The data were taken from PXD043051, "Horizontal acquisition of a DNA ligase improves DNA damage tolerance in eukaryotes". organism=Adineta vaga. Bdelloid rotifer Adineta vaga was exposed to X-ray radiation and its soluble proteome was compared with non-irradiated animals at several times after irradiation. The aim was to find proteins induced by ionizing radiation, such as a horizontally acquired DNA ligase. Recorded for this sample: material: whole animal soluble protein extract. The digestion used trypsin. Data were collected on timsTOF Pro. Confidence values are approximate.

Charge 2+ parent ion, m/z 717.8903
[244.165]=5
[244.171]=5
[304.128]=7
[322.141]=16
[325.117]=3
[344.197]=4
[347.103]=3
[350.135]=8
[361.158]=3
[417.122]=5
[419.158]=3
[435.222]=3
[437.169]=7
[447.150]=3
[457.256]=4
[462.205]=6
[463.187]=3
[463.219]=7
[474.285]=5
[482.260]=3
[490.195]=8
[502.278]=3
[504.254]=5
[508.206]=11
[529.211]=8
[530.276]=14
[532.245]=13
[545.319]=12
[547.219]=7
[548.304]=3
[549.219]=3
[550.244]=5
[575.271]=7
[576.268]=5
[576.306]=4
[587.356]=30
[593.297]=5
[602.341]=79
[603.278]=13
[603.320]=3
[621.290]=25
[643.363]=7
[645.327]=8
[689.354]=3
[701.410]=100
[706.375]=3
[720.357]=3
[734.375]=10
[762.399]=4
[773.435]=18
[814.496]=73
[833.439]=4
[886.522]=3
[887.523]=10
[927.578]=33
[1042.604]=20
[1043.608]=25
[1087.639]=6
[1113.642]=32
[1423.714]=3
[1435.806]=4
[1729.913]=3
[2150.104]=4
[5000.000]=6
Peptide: ASYADLIVGAWLR
Confidence: 99%
Mods: none
Elemental formula: C67H103N17O18
Calculated monoisotopic mass: 1433.7667 Da
Bond coverage: 8 of 12
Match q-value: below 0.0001
Source protein: GST N-terminal domain-containing protein (XAT740_LOCUS56856, A0A816FFQ2)
Order taken from the database: A1-Y3, W11-R13
Marked peaks:
b3-H2O 304.128
b3 322.141
internal YAD 350.135
internal SYAD 437.169
y3-NH3 457.256
internal YADL 463.219
y3 474.285
b5-H2O 490.195
b5 508.206
y4 545.319
a6 593.297
y5 602.341
b6-H2O 603.278
b6 621.290
y6 701.410
a7 706.375
b7 734.375
y7 814.496
b8 833.439
y8 927.578
y9 1042.604
y9 isotope 1043.608
y10 1113.642